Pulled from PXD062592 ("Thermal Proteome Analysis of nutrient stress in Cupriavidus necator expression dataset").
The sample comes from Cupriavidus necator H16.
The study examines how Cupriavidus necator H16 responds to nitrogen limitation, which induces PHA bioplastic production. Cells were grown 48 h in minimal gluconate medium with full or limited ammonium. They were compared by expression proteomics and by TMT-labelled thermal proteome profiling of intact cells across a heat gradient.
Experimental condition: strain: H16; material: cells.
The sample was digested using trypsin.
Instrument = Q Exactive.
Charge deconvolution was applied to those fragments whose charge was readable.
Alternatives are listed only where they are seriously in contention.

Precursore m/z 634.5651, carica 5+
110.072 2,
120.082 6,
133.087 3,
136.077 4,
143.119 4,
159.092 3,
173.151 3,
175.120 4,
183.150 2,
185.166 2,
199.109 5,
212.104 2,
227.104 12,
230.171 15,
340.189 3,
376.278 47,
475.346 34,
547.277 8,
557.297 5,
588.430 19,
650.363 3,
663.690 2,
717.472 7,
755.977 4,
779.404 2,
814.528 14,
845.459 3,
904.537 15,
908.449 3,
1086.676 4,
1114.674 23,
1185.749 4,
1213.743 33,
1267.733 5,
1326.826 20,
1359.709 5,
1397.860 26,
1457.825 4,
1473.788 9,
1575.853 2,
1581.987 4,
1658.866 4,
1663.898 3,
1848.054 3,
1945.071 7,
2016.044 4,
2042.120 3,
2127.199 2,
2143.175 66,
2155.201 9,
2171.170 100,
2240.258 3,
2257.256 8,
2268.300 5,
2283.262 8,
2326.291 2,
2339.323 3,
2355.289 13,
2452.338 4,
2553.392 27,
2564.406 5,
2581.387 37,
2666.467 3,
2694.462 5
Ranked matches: unidentified
Neutral mass: 3167.789 Da